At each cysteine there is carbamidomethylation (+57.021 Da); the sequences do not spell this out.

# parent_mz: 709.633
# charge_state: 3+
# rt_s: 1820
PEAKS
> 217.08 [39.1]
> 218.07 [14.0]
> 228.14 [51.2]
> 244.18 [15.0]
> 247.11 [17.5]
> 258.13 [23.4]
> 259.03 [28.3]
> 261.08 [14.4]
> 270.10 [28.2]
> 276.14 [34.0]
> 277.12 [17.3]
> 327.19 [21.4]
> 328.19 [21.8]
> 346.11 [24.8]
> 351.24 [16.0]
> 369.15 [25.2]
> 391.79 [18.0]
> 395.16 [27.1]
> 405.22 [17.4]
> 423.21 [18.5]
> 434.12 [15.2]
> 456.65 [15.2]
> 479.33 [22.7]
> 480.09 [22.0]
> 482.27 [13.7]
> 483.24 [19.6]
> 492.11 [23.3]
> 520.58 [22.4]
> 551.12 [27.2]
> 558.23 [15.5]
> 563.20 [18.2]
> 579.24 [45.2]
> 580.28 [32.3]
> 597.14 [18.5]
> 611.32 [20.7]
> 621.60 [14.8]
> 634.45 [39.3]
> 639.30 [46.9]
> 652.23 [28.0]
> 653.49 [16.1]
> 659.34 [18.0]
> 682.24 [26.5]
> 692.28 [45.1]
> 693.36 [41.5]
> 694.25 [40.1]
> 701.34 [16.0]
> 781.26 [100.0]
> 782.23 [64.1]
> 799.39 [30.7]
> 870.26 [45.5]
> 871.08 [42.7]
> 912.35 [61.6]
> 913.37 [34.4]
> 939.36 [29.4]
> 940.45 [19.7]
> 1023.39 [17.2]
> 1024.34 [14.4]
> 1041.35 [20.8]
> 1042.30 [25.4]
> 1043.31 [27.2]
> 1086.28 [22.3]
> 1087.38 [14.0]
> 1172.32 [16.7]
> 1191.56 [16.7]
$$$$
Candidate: DGIHGATFASEEMSDSSEEK
Chance of being right: 99%
Modifications: none
Molecular formula: C86H131N23O38S
Monoisotopic mass: 2125.8746 Da
Share of listed intensity explained: 43%
Cleavages seen: 14 of 19
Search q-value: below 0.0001
Neutral mass: 2125.877 Da
Assignments:
258.13: a(3) or y(2)-H2O
276.14: y(2)
395.16: a(4)
405.22: y(3)
423.21: b(4)
456.65: y(8)++
479.33: b(10)++
492.11: y(4)
551.12: b(6)
579.24: y(5)
652.23: b(7)
694.25: y(6)
781.26: y(7)
782.23: y(7) iso1
799.39: b(8)
870.26: b(9)
912.35: y(8)
913.37: y(8) iso1
939.36: b(10)-H2O
940.45: b(10)-H2O iso1
1023.39: y(9)-H2O
1041.35: y(9)

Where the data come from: Sample: Bacillus subtilis subsp. subtilis NCIB 3610 = ATCC 6051 = DSM 10. The sample: strain: NCIB 3610; material: pellicle biofilm cells; time: 32 h. Peptides were generated by digestion with trypsin. Acquired with HCD fragmentation. Fragment tolerance: 0.5 m/z.